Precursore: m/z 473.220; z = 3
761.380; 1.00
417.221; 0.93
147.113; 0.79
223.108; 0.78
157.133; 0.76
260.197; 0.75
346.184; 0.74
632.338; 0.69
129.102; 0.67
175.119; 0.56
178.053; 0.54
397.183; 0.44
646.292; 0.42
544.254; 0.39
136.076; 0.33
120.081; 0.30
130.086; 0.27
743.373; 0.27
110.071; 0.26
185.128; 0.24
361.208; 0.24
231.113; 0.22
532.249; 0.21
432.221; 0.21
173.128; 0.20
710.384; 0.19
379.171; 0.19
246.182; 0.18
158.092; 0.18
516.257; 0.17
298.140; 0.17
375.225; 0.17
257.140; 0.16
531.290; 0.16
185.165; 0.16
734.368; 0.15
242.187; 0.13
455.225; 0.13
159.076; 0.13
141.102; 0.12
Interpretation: (cam)-TTHFVEGGDAGNR
Confidence in the match: 0.70
Could also be: none
Matched peaks: 110.071 (immonium H); 120.081 (immonium F); 158.092 (y1-NH3); 159.076 (b1); 175.119 (y1); 346.184 (y3); 379.171 (b3-H2O); 397.183 (b3); 417.221 (y4); 516.257 (a4); 532.249 (y5); 544.254 (b4); 646.292 (y7)

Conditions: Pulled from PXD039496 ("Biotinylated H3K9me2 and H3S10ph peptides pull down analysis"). organism=Mus musculus. Protease used: trypsin. Note that the instrument was Orbitrap Fusion Lumos. These are deconvoluted peaks, so an ion of higher charge, the precursor included, can appear at its 1+ m/z.